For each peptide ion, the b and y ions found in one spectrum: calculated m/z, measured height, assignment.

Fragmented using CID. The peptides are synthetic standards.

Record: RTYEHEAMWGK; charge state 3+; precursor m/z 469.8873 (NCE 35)
147.113 | 825 (y(1))
195.610 | 103 (y(3)(2+))
204.134 | 1031 (y(2))
211.113 | 206 (b(3)(2+))
258.156 | 515 (b(2))
261.131 | 206 (y(4)(2+))
275.635 | 206 (b(4)(2+))
344.164 | 10000 (b(5)(2+))
361.171 | 206 (y(6)(2+))
390.214 | 1753 (y(3))
408.685 | 8867 (b(6)(2+))
421.219 | 1443 (b(3))
429.700 | 3093 (y(7)(2+))
444.204 | 7734 (b(7)(2+))
509.724 | 2062 (b(8)(2+))
521.254 | 1443 (y(4))
550.262 | 6909 (b(4))
575.753 | 412 (y(9)(2+))
592.291 | 6494 (y(5))
602.764 | 1753 (b(9)(2+))
626.277 | 515 (y(10)(2+))
631.275 | 4434 (b(10)(2+))
687.321 | 1753 (b(5))
721.334 | 4639 (y(6))
816.363 | 206 (b(6))
858.393 | 206 (y(7))
887.401 | 206 (b(7))
1018.441 | 515 (b(8))

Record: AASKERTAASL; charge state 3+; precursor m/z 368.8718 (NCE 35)
132.102 | 500 (y(1))
143.081 | 200 (b(2))
219.134 | 300 (y(2))
408.222 | 100 (b(8)(2+))
443.741 | 1200 (b(9)(2+))
481.767 | 1000 (y(9)(2+))
487.251 | 10000 (b(5))
517.285 | 100 (y(10)(2+))

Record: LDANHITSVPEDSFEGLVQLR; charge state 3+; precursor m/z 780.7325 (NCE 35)
288.203 | 500 (y(2))
416.262 | 2100 (y(3))
476.248 | 200 (b(9)(2+))
481.277 | 200 (y(8)(2+))
515.330 | 3601 (y(4))
582.306 | 100 (y(10)(2+))
589.296 | 200 (b(11)(2+))
628.414 | 1200 (y(5))
646.828 | 300 (y(11)(2+))
664.341 | 200 (b(6))
685.436 | 4500 (y(6))
690.326 | 800 (b(13)(2+))
695.354 | 10000 (y(12)(2+))
744.888 | 500 (y(13)(2+))
763.860 | 1400 (b(14)(2+))
765.389 | 500 (b(7))
814.478 | 3201 (y(7))
828.381 | 2300 (b(15)(2+))
838.928 | 400 (y(15)(2+))
852.421 | 800 (b(8))
856.892 | 1000 (b(16)(2+))
895.470 | 500 (y(16)(2+))
913.434 | 2400 (b(17)(2+))
951.489 | 5601 (b(9))
961.547 | 800 (y(8))
962.968 | 3000 (b(18)(2+))
964.000 | 1500 (y(17)(2+))
1026.997 | 2100 (b(19)(2+))
1048.542 | 400 (b(10))
1083.539 | 2100 (b(20)(2+))
1163.605 | 300 (y(10))
1177.585 | 200 (b(11))
1292.612 | 200 (b(12))
1379.644 | 200 (b(13))
1389.701 | 300 (y(12))